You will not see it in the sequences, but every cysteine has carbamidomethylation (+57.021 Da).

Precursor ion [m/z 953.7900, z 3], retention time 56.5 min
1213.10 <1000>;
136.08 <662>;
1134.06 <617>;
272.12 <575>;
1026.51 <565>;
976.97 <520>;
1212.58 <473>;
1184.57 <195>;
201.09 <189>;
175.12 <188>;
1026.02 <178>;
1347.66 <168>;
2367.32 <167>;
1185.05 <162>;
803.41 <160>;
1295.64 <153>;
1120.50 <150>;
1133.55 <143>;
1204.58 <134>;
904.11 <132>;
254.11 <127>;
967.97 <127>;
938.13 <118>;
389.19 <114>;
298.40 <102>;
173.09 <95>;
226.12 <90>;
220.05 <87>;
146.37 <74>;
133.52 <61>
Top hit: EAAYGTSQVQYDVVVQMLEKEEADR picked at isotope +1
Posterior probability: 0.50
Runners-up: EAAYGTSQVQ[+0.9840]YDVVVQMLEKEEADR, probability 0.35
Deamidation and a 13C precursor both add about 1 Da.
Species: Homo sapiens
Observed mass: 2858.348 Da (M+1 peak)
Fragment matches for the leading candidate: 175.12 = y1; 1347.66 = y11; 1026.02 = y17++; 1133.55 = y19++; 1212.58 = y21++; 201.09 = b2; 272.12 = b3; 967.97 = y16-NH3++; 254.11 = b3-H2O; 173.09 = a2; 136.08 = imm. Y; 1134.06 = y19++ isotope

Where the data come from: The analysed material came from Homo sapiens. The protease used was trypsin. Fragmentation mode: HCD.